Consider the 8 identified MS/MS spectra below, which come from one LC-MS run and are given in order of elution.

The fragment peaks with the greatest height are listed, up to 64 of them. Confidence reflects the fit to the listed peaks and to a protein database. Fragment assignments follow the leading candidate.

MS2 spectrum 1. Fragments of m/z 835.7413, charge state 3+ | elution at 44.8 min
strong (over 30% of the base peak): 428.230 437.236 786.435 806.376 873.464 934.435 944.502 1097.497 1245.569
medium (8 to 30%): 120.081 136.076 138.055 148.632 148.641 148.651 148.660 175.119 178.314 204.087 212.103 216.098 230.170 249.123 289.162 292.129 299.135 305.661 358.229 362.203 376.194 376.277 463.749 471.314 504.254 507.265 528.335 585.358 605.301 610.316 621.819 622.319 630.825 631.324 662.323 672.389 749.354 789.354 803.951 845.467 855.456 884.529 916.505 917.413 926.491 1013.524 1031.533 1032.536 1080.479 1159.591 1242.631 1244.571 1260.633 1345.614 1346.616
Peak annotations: {"175.119": "y1 +R", "289.162": "y2 +N", "376.194": "y3 +S", "504.254": "y4 +Q", "605.301": "y5 +T", "662.323": "y6 +G", "749.354": "y7 +S", "806.376": "y8 +G", "934.435": "y9 +Q", "1097.497": "y10 +Y", "1244.571": "y11 +F", "1345.614": "y12 +T", "358.229": "b1 +(tmt)-Q", "471.314": "b2 +L", "528.335": "b3 +G", "585.358": "b4 +G", "672.389": "b5 +S", "786.435": "b6 +N", "873.464": "b7 +S", "944.502": "b8 +A", "1031.533": "b9 +S", "1159.591": "b10 +Q", "1260.633": "b11 +T", "789.354": "y8-17", "917.413": "y9-17", "1080.479": "y10-17", "855.456": "b7-18", "926.491": "b8-18", "1013.524": "b9-18", "1242.631": "b11-18", "845.467": "a7", "916.505": "a8", "216.098": "int. SQ", "249.123": "int. TF", "292.129": "int. YQ", "120.081": "Imm-F", "136.076": "Imm-Y", "230.170": "cleaved tag", "1032.536": "b9 isotope", "1245.569": "y11 isotope", "1346.616": "y12 isotope"}
Shortlist: {"(tmt)-QLGGSNSASQTFYQGSGTQSNR isolated at M+1": "99%"}
Intensity explained: 69%; Backbone bonds with an ion: 21 of 21

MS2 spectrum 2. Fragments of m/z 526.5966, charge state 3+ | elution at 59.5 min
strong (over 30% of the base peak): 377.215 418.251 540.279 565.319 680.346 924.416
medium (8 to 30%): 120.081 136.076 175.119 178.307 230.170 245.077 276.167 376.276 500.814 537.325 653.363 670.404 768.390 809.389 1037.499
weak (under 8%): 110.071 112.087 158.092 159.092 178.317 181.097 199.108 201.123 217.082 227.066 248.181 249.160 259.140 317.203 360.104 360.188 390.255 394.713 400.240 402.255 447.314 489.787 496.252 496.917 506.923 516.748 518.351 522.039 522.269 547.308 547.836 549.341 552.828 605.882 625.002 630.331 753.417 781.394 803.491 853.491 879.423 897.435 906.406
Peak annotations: {"175.119": "y1 +R", "276.167": "y2 +T", "377.215": "y3 +T", "540.279": "y4 +Y", "653.363": "y5 +L", "768.390": "y6 +D", "897.435": "y7 +E", "317.203": "b1 +(tmt)-S", "418.251": "b2 +T", "565.319": "b3 +F", "680.346": "b4 +D", "809.389": "b5 +E", "924.416": "b6 +D", "1037.499": "b7 +L", "158.092": "y1-17", "259.140": "y2-17", "360.188": "y3-17", "522.269": "y4-18", "879.423": "y7-18", "400.240": "b2-18", "547.308": "b3-18", "906.406": "b6-18", "390.255": "a2", "537.325": "a3", "781.394": "a5", "217.082": "int. DE-28", "227.066": "int. DE-18", "245.077": "int. DE", "360.104": "int. DED", "112.087": "Imm-R-17", "120.081": "Imm-F", "136.076": "Imm-Y", "230.170": "cleaved tag"}
Shortlist: {"(tmt)-STFDEDLYTTR isolated at M+1": "99%"}
Intensity explained: 77%; Backbone bonds with an ion: 10 of 10

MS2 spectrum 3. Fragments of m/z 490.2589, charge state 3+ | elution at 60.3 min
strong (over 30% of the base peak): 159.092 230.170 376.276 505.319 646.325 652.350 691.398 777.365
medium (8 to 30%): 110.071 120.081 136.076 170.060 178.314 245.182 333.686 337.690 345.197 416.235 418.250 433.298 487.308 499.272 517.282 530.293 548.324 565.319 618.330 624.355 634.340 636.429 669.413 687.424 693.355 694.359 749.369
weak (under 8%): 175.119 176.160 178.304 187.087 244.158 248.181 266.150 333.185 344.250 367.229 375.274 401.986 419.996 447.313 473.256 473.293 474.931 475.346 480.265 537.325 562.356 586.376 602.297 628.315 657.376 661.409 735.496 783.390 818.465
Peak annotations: {"376.276": "y1 +K(tmt)", "505.319": "y2 +E", "691.398": "y3 +W", "345.197": "b1 +(tmt)-D", "416.235": "b2 +A", "517.282": "b3 +T", "646.325": "b4 +E", "777.365": "b5 +M", "487.308": "y2-18", "244.158": "y2-18^2+", "337.690": "y3-17^2+", "499.272": "b3-18", "628.315": "b4-18", "618.330": "a4", "749.369": "a5", "159.092": "Imm-W", "230.170": "cleaved tag"}
Shortlist: {"(tmt)-DATEMWEK(tmt) isolated at M+1": "99%"}
Intensity explained: 56%; Backbone bonds with an ion: 7 of 7

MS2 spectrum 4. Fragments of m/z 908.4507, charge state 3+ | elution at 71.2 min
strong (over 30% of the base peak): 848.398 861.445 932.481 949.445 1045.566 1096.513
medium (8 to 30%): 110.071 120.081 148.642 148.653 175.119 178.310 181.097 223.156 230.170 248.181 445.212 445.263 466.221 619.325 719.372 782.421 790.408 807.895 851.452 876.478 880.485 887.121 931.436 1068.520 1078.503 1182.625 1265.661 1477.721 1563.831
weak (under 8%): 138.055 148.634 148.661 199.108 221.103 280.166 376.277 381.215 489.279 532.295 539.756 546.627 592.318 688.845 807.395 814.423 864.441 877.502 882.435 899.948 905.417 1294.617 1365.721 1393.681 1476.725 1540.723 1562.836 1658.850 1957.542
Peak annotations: {"175.119": "y1 +R", "489.279": "y4 +INS", "719.372": "y6 +TE", "790.408": "y7 +A", "861.445": "y8 +A", "932.481": "y9 +A", "1045.566": "y10 +I", "1182.625": "y11 +H", "445.263": "b2 +(tmt)-SQ", "532.295": "b3 +S", "619.325": "b4 +S", "848.398": "b6 +ND", "949.445": "b7 +T", "1096.513": "b8 +F", "1294.617": "b10 +PT", "1393.681": "b11 +V", "1540.723": "b12 +M(ox)", "1265.661": "y12-64", "1562.836": "y15-64", "1078.503": "b8-18", "1476.725": "b12-64", "1068.520": "a8", "181.097": "int. PT-18", "199.108": "int. PT", "445.212": "int. PTVM(ox)", "110.071": "Imm-H", "120.081": "Imm-F", "230.170": "cleaved tag", "1477.721": "b12-64 isotope", "1563.831": "y15-64 isotope"}
Shortlist: {"(tmt)-SQSSNDTFPTVM(ox)HIAAATEINSR isolated at M+1": "99%"}
Intensity explained: 66%; Backbone bonds with an ion: 16 of 22

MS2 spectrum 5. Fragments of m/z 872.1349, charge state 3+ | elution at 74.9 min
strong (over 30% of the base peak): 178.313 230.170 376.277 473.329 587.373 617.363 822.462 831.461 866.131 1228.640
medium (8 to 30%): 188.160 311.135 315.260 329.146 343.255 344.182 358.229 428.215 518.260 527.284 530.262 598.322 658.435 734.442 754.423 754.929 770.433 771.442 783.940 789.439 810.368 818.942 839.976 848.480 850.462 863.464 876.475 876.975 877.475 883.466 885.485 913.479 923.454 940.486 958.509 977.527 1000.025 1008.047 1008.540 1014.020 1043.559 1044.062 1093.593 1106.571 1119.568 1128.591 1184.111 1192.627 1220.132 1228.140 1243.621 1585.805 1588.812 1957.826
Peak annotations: {"376.277": "y1 +K(tmt)", "587.373": "y3 +PN", "734.442": "y4 +F", "848.480": "y5 +N", "977.527": "y6 +E", "1106.571": "y7 +E", "789.439": "y9^2+ +NK(tmt)", "1128.591": "y14^2+", "358.229": "b1 +(tmt)-Q", "518.260": "b2 +C(cam)", "810.368": "b4 +YE", "923.454": "b5 +L", "754.423": "b8^2+ +LNK(tmt)", "818.942": "b9^2+ +E", "883.466": "b10^2+ +E", "940.486": "b11^2+ +N", "1014.020": "b12^2+ +F", "1119.568": "b14^2+ +PN", "831.461": "y5-17", "866.131": "prec-17^3+", "230.170": "cleaved tag", "754.929": "b8^2+ isotope"}
Shortlist: {"(tmt)-QC(cam)YELLNK(tmt)EENFPNK(tmt) isolated at M+1": "99%"}
Intensity explained: 40%; Backbone bonds with an ion: 11 of 14

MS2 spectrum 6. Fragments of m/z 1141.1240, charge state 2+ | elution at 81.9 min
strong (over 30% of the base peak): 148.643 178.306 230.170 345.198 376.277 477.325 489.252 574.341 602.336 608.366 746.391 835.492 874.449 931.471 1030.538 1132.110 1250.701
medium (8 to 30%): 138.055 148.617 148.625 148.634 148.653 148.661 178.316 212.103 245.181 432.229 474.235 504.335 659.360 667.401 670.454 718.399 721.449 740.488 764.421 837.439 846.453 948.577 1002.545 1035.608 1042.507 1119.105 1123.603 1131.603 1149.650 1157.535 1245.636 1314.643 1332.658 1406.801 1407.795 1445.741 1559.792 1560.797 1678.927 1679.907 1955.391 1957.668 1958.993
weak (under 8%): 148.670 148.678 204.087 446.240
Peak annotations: {"376.277": "y1 +K(tmt)", "477.325": "y2 +T", "608.366": "y3 +M", "721.449": "y4 +L", "835.492": "y5 +N", "948.577": "y6 +I", "1035.608": "y7 +S", "1149.650": "y8 +N", "1250.701": "y9 +T", "1406.801": "y11 +GV", "345.198": "b1 +(tmt)-D", "432.229": "b2 +S", "489.252": "b3 +G", "602.336": "b4 +I", "659.360": "b5 +G", "746.391": "b6 +S", "874.449": "b7 +Q", "931.471": "b8 +G", "1030.538": "b9 +V", "1245.636": "b11 +TN", "1332.658": "b12 +S", "1445.741": "b13 +I", "1559.792": "b14 +N", "1314.643": "b12-18", "574.341": "a4", "718.399": "a6", "846.453": "a7", "1002.545": "a9", "1132.110": "prec-17^2+", "230.170": "cleaved tag", "1407.795": "y11 isotope", "1560.797": "b14 isotope"}
Shortlist: {"(tmt)-DSGIGSQGVTNSINLMTK(tmt) isolated at M+1": "99%"}
Intensity explained: 67%; Backbone bonds with an ion: 17 of 17

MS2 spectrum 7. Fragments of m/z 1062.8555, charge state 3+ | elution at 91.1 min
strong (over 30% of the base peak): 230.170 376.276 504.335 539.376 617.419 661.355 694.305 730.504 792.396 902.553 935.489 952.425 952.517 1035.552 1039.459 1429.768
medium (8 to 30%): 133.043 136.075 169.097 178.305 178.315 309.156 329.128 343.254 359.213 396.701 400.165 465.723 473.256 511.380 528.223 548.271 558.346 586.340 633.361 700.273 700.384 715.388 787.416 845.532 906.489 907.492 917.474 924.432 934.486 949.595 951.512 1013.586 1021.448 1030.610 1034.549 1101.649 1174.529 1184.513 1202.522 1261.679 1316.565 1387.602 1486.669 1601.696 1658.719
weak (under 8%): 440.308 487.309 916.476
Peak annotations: {"376.276": "y1 +K(tmt)", "504.335": "y2 +Q", "617.419": "y3 +L", "730.504": "y4 +L", "845.532": "y5 +D", "902.553": "y6 +G", "1030.610": "y7 +Q", "1101.649": "y8 +A", "1261.679": "y9 +C(cam)", "1429.768": "y11 +PA", "715.388": "y11^2+", "548.271": "b3 +(tmt)-ASC(cam)", "661.355": "b4 +L", "792.396": "b5 +M", "952.425": "b6 +C(cam)", "1039.459": "b7 +S", "1202.522": "b8 +Y", "1316.565": "b9 +N", "1387.602": "b10 +A", "1486.669": "b11 +V", "1601.696": "b12 +N(deam)", "1658.719": "b13 +G", "487.309": "y2-17", "1013.586": "y7-17", "1021.448": "b7-18", "1184.513": "b8-18", "633.361": "a4", "924.432": "a6", "1174.529": "a8", "169.097": "int. PA", "329.128": "int. PAC(cam)", "400.165": "int. PAC(cam)A", "528.223": "int. PAC(cam)AQ", "133.043": "Imm-C(cam)", "136.075": "Imm-Y", "230.170": "cleaved tag"}
Shortlist: {"(tmt)-ASC(cam)LMC(cam)SYNAVN(deam)GVPAC(cam)AQGDLLQK(tmt)": "90%"}
Intensity explained: 61%; Backbone bonds with an ion: 21 of 24

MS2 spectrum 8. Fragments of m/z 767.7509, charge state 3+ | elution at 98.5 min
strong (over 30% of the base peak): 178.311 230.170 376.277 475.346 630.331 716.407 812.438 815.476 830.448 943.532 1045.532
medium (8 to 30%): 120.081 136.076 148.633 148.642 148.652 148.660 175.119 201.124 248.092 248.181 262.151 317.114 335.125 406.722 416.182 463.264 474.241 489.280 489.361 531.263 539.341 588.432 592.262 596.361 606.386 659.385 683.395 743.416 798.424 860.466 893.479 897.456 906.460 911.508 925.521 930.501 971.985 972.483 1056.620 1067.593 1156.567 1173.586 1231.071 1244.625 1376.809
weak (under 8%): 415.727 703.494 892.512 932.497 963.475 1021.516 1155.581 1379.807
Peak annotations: {"175.119": "y1 +R", "262.151": "y2 +S", "489.280": "y4 +QV", "659.385": "y6 +GL", "716.407": "y7 +G", "815.476": "y8 +V", "930.501": "y9 +D", "1045.532": "y10 +D", "1173.586": "y11 +Q", "1244.625": "y12 +A", "531.263": "b3 +(tmt)-DAD", "630.331": "b4 +V", "743.416": "b5 +I", "830.448": "b6 +S", "943.532": "b7 +L", "1056.620": "b8 +L", "1155.581": "y11-18", "1156.567": "y11-17", "812.438": "b6-18", "925.521": "b7-18", "201.124": "int. IS", "230.170": "cleaved tag"}
Shortlist: {"(tmt)-DADVISLLAQDDVGGLQVSR isolated at M+1": "99%"}
Intensity explained: 46%; Backbone bonds with an ion: 15 of 19

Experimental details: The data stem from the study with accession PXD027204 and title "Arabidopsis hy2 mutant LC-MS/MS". Sample: Arabidopsis thaliana. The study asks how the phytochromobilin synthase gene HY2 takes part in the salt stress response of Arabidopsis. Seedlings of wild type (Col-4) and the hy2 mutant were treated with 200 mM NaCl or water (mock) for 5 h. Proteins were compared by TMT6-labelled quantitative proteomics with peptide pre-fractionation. The sample: strain: Col-4; material: seedlings; genotype: wild type; medium: half-strength Murashige and Skoog, 1% sucrose, agar; fraction: 5. The enzyme used for digestion was trypsin. These are HCD spectra acquired on Orbitrap Fusion Lumos.